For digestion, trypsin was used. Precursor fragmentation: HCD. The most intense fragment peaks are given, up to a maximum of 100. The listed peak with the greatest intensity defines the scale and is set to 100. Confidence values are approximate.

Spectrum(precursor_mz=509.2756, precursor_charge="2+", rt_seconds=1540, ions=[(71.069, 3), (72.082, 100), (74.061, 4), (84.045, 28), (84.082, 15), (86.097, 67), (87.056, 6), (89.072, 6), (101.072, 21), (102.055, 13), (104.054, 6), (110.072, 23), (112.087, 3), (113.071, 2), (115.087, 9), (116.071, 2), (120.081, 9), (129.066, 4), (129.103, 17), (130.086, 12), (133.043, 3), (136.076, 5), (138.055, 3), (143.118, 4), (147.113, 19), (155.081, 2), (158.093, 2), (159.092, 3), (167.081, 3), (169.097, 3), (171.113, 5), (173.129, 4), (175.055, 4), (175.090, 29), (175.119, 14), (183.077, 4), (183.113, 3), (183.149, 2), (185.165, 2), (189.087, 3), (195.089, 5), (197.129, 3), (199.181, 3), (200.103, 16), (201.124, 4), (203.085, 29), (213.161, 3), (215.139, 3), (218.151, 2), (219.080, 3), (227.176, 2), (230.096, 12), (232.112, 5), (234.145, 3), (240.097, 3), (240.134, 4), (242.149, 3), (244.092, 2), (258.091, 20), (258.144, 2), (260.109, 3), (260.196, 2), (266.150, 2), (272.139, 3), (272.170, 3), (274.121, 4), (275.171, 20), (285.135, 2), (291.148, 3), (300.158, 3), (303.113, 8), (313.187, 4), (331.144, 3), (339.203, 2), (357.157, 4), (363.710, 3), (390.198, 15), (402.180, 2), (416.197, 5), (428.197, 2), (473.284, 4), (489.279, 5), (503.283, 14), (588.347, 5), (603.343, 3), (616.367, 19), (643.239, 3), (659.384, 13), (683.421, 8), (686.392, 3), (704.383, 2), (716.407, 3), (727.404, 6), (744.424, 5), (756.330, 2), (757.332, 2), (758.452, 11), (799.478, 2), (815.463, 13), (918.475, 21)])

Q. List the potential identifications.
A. VCAQLIDGAK
P(correct): 99%

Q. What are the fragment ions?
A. Imm-V at 72.082, Imm-Q-NH3 at 84.045, Imm-K-NH3 at 84.082, Imm-L/I at 86.097, Imm-Q at 101.072, int(GA) at 129.066, y1-H2O+ at 129.103, y1-NH3+ at 130.086, y1+ at 147.113, int(CA) at 175.055, a2+ at 175.090, int(LI-CO) at 199.181, int(AQ) at 200.103, y2-NH3+ at 201.124, b2+ at 203.085, y2+ at 218.151, int(LI) at 227.176, int(QL) at 242.149, int(DGA) at 244.092, y3-NH3+ at 258.144, b3+ at 274.121, y3+ at 275.171, int(CAQ) at 303.113, int(AQL) at 313.187, y7-H2O++ at 363.710, y4+ at 390.198, b4+ at 402.180, int(CAQL) at 416.197, y5+ at 503.283, y6+ at 616.367, y7-NH3+ at 727.404, y7+ at 744.424, y8+ at 815.463, y9+ at 918.475

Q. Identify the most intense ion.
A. You are looking at Imm-V at m/z 72.082, which corresponds to the immonium ion of valine.

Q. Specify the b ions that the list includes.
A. b2, b3 and b4.

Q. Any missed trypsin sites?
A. None were missed.